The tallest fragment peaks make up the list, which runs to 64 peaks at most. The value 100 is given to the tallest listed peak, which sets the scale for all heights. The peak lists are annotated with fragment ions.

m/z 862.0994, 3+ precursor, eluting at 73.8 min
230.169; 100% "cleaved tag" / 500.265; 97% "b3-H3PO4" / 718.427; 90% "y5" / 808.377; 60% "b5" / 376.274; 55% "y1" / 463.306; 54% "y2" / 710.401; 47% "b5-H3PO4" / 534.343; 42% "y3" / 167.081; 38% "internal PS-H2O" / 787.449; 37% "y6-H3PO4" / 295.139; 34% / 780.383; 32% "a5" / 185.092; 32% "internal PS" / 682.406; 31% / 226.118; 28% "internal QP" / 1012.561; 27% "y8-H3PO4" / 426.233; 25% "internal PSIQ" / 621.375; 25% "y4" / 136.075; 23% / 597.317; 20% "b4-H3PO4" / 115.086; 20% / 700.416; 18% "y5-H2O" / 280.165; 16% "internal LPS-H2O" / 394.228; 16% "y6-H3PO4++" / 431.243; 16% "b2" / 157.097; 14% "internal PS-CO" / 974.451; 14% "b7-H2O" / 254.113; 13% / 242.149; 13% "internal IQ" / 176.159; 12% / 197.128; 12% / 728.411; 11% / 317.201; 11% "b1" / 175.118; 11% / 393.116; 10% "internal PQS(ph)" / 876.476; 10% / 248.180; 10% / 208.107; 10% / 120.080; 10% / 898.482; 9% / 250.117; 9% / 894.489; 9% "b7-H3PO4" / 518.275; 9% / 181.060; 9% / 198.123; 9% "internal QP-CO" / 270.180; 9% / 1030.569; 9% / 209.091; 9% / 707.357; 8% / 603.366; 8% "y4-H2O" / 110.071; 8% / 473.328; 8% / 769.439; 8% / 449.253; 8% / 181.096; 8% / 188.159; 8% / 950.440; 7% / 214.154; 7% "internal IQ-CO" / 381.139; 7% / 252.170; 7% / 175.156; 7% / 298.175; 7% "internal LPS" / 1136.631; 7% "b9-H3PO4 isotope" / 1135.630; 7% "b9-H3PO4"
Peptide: (tmt)-SNS(ph)PLPSIQLQPQS(ph)PSASK(tmt) (confidence 0.99)
Modifications: a TMT 6/10/11-plex tag on the N-terminus, phosphorylation on S3, phosphorylation on S14 and a TMT 6/10/11-plex tag on K19
Calculated mass: 2583.2752 Da
Mass error: +0.4 ppm
Share of listed intensity explained: 74%
Backbone bonds with an ion: 8 of 18
Protein: Protocadherin-1 (PCDH1, Q08174)
Residues: 971-989
Organism: Homo sapiens
Precursor neutral mass: 2583.276 Da

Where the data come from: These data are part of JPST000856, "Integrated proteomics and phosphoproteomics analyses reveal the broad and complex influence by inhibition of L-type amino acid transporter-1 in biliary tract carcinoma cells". Sample from Homo sapiens. The proteins had been digested by trypsin. The instrument was Q Exactive.